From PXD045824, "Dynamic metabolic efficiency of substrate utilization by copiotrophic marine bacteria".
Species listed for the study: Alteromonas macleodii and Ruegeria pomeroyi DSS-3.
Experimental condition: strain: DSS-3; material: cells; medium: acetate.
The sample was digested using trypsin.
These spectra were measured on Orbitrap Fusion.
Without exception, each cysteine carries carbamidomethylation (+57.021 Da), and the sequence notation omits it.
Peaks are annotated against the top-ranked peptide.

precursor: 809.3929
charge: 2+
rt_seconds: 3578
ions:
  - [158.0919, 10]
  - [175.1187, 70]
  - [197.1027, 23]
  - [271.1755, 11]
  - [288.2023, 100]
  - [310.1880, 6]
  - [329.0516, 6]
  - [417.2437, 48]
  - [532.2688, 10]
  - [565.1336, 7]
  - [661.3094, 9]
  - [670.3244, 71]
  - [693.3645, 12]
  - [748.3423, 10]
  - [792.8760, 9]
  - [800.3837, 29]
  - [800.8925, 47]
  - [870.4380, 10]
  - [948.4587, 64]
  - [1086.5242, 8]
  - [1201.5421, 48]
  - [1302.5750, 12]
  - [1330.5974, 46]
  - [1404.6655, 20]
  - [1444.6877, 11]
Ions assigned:
288.2023,y2
670.3244,b6
175.1187,y1
948.4587,y8
1201.5421,b11
417.2437,y3
800.8925,p-H2O(2+) 13C
1330.5974,b12
800.3837,p-H2O(2+)
197.1027,b2-NH3
1404.6655,y12
271.1755,y2-NH3
532.2688,y4
748.3423,y6
870.4380,b8
158.0919,y1-NH3
661.3094,y5
1086.5242,b10
310.1880,b3-NH3
Interpretation: GRLNNDSLSEDEIR [0.99]
Theoretical neutral mass: 1616.7754 Da; Explained intensity: 92%; Source protein: Carboxyl-terminal protease family protein (SPO3812, Q5LLV9); Protein positions: 391-404; Organism: Ruegeria pomeroyi; Observed mass: 1616.771 Da